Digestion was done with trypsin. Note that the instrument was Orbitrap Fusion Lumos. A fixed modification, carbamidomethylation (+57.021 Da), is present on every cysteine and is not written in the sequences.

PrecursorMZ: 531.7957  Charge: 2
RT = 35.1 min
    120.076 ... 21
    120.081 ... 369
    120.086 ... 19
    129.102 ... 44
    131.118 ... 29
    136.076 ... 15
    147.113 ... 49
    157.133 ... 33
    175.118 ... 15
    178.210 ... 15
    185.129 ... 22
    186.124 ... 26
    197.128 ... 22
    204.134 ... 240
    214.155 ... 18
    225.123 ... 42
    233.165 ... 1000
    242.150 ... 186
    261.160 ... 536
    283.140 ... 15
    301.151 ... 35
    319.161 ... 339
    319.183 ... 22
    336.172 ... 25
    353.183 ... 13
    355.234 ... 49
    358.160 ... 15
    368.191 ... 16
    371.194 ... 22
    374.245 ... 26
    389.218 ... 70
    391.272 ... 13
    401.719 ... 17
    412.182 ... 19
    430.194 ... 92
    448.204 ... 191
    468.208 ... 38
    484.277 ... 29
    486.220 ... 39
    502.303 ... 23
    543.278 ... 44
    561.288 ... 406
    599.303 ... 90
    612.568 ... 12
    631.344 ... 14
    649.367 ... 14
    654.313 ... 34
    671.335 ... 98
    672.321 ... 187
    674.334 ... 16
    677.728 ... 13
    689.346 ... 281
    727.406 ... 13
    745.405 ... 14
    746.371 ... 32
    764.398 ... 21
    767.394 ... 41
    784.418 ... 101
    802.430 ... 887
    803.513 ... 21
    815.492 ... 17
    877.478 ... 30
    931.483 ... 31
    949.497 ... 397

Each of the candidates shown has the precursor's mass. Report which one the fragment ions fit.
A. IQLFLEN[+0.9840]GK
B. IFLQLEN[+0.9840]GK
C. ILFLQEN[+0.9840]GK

Candidate B, IFLQLEN[+0.9840]GK.

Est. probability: 0.99
Matched peaks: 120.081 [immonium F], 129.102 [y1-H2O], 147.113 [y1], 186.124 [y2-H2O], 204.134 [y2], 214.155 [int. LQ-CO], 233.165 [a2], 242.150 [int. LQ], 261.160 [b2], 301.151 [y3-H2O], 319.161 [y3], 336.172 [y6-H2O^2+], 353.183 [int. QLE-H2O], 355.234 [int. LQL], 358.160 [int. LEN[+0.9840]], 371.194 [int. QLE], 374.245 [b3], 389.218 [int. FLQ], 401.719 [y7^2+], 430.194 [y4-H2O], 448.204 [y4], 484.277 [int. LQLE], 486.220 [int. QLEN[+0.9840]], 502.303 [b4], 543.278 [y5-H2O], 561.288 [y5], 671.335 [y6-H2O], 672.321 [y6-NH3], 689.346 [y6], 727.406 [b6-NH3], 784.418 [y7-H2O], 802.430 [y7], 931.483 [y8-H2O], 949.497 [y8]